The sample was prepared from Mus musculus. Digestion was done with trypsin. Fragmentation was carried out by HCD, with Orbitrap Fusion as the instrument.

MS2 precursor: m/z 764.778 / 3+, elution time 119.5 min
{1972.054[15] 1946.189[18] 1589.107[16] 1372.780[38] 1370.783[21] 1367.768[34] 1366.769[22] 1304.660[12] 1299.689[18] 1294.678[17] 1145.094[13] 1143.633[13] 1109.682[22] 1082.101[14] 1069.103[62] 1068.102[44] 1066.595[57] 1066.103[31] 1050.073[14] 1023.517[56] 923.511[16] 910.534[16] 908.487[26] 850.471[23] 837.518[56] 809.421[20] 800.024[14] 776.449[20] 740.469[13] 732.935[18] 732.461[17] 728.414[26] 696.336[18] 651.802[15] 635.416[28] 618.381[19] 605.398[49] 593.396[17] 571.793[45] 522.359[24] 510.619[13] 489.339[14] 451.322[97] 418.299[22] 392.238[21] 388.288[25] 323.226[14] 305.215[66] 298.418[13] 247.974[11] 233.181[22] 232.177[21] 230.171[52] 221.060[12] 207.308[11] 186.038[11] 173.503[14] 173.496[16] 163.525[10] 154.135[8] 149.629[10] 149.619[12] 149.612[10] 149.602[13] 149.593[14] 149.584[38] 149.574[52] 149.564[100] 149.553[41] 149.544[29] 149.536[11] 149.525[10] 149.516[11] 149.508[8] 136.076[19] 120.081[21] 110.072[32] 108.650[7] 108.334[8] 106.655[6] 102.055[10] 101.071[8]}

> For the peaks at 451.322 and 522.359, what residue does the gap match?
The spacing of 71.037 matches alanine (A), whose residue mass is 71.037.

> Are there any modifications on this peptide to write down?
Yes, the peptide bears a TMTpro tag on the N-terminus, carbamidomethylation on C1, a TMTpro tag on K8 and a TMTpro tag on K13.

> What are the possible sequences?
(tmtpro)-C(cam)GSSLVDK(tmtpro)PFAAK(tmtpro) - 99%

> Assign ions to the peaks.
120.081 is immonium F | 305.215 is cleaved tag | 451.322 is y1 | 522.359 is y2 | 593.396 is y3 | 635.416 is y6 2+ | 696.336 is b4 | 728.414 is b8 2+ | 740.469 is y4 | 809.421 is b5 | 837.518 is y5 | 850.471 is b10 2+ | 908.487 is b6 | 1023.517 is b7

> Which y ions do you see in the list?
y1, y2, y3, y4, y5 and y6.